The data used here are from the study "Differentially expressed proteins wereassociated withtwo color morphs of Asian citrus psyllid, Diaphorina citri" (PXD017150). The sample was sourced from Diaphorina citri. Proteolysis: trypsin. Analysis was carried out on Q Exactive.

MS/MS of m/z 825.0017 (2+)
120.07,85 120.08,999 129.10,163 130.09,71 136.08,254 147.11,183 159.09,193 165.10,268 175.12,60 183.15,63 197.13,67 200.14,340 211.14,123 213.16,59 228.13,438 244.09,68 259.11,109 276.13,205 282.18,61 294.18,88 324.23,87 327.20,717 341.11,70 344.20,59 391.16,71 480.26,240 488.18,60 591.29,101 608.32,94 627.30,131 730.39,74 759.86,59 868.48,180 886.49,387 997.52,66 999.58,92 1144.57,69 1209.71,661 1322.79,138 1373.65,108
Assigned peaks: 147.11: y1, 886.49: y8, 999.58: y9, 1209.71: y11, 1322.79: y12, 228.13: b2, 327.20: b3, 129.10: y1-H2O, 130.09: y1-NH3, 868.48: y8-H2O, 200.14: a2, 183.15: int LP-CO, 211.14: int LP, 213.16: int LV, 282.18: int IPA, 324.23: int LPL, 627.30: int PALTED
Leading candidate: NLVLPLIPALTEDLK [0.90]
Modifications: none | Elemental formula: C77H133N17O22 | Error: +4.7 ppm | Explained intensity: 53% | Cleavages seen: 6 of 14 | Protein match: LOW QUALITY PROTEIN: apolipophorins-like (LOC103505251, A0A3Q0IJI9) | Protein positions: 2846-2860 | Precursor neutral mass: 1647.989 Da